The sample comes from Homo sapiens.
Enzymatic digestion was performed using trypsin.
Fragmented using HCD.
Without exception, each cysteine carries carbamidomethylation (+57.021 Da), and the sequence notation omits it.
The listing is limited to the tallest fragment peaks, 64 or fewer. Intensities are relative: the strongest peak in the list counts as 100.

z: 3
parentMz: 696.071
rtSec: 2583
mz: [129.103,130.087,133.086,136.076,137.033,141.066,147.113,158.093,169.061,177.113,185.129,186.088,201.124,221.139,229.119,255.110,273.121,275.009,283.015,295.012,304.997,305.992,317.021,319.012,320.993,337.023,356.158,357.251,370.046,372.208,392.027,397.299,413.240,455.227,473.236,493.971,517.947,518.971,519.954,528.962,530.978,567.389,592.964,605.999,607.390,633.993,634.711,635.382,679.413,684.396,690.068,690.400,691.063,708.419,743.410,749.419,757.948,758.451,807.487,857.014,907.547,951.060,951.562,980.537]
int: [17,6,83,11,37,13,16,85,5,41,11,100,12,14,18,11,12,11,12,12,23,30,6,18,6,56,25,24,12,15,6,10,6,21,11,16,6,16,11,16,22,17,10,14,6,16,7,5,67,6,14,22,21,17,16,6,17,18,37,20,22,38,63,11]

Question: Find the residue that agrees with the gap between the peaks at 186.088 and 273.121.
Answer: The match is serine (S): gap 87.033, residue mass 87.032.

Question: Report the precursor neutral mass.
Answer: M = (m/z − 1.00728) × 3 = 2085.191 Da.

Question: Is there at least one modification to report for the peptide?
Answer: No, there is none to report.

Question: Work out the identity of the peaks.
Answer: [(147.113, "y(1)"), (357.251, "y(3)"), (567.389, "y(5)"), (607.390, "y(10)(2+)"), (708.419, "y(12)(2+)"), (757.948, "y(13)(2+)"), (807.487, "y(14)(2+)"), (857.014, "y(15)(2+)"), (907.547, "y(16)(2+)"), (951.060, "y(17)(2+)"), (186.088, "b(2)"), (273.121, "b(3)"), (473.236, "b(5)"), (129.103, "y(1)-18"), (130.087, "y(1)-17"), (169.061, "b(2)-17"), (255.110, "b(3)-18"), (356.158, "b(4)-18"), (455.227, "b(5)-18"), (158.093, "a(2)"), (690.068, "prec-18(3+)"), (690.400, "prec-17(3+)"), (136.076, "imm. Y"), (758.451, "y(13)(2+) M+1"), (951.562, "y(17)(2+) M+1")]

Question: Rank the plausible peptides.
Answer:
- NASTVVVSDKYNLKPIPLK, 99%

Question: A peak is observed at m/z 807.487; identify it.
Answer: That peak, m/z 807.487, is y(14)(2+): the last 14 residues (VVSDKYNLKPIPLK), charge 2+.

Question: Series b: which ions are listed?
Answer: b2, b3 and b5.